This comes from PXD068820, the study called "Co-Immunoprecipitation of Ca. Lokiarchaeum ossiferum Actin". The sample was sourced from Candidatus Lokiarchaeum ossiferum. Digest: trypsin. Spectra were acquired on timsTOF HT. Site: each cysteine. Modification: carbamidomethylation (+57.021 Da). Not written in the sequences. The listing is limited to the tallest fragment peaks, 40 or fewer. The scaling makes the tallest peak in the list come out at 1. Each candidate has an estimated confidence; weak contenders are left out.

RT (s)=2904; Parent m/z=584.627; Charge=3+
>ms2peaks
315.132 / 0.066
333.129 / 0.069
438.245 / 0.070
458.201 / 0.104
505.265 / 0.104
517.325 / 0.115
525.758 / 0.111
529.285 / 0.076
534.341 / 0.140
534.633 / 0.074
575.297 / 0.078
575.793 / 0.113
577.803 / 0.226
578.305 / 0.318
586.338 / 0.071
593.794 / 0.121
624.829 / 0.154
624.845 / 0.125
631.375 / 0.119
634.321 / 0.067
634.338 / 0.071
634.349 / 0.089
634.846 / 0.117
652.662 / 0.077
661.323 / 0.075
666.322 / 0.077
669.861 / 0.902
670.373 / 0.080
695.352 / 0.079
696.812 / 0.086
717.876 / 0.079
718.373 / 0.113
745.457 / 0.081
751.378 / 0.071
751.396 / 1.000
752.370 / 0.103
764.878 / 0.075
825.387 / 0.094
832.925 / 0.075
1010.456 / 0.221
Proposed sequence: SYYAIEGYRDIVFR (firm)
Formula: C82H118N20O23; Intensity explained: 48%; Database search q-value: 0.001; Species: Candidatus Lokiarchaeum; Precursor neutral mass: 1750.859 Da; Stretches of unproven order: E6-D10, V12-R14
Explained peaks: 534.341: y4, 577.803: y9++, 578.305: y9++ 13C, 634.338: y10++, 666.322: b11++, 669.861: y11++, 751.396: y12++, 832.925: y13++